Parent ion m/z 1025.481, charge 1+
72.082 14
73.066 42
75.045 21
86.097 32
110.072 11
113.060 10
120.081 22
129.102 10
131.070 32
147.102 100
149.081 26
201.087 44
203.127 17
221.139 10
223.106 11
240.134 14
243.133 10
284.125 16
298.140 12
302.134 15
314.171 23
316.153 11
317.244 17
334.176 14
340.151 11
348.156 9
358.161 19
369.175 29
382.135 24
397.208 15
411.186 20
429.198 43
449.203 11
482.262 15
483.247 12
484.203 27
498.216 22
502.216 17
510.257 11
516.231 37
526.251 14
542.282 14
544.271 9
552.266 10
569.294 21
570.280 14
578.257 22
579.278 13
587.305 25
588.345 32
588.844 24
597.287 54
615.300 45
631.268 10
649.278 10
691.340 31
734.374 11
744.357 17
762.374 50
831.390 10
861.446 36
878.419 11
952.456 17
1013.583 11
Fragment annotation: 597.287 [y6], 762.374 [b7], 615.300 [b6], 201.087 [b2], 429.198 [b4], 516.231 [b5], 86.097 [immonium L/I], 587.305 [a6], 314.171 [b3], 120.081 [immonium F], 498.216 [b5-H2O], 411.186 [y4], 358.161 [int ELD], 744.357 [b7-H2O], 284.125 [int DSV-H2O], 302.134 [int DSV], 334.176 [int SVF], 72.082 [immonium V], 579.278 [y6-H2O], 298.140 [int LDS-H2O], 510.257 [y5], 449.203 [int DSVF], 316.153 [int LDS], 734.374 [a7], 340.151 [int ELD-H2O], 831.390 [b8-H2O]
Rank 1: AELDSVFSSA - 0.99
PTMs: none
Molecular formula: C44H68N10O18
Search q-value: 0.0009
From protein: Arf-GAP domain and FG repeat-containing protein 1 (AGFG1, P52594)
Position in protein: 378-387

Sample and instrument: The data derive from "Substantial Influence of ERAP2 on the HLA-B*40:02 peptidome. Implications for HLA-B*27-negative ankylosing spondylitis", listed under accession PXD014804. The sample material stems from Homo sapiens. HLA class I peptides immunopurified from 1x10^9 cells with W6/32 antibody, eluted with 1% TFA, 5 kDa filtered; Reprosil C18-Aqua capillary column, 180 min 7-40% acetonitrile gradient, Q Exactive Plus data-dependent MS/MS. Recorded for this sample: strain: HMy2.C1R transfected with HLA-B*40:02; material: B lymphoblastoid cells; extract: HLA class I-bound peptides (W6/32 immunoaffinity, acid elution). Keep in mind that nobody digested this sample with a protease before measuring it. Precursors were fragmented using HCD.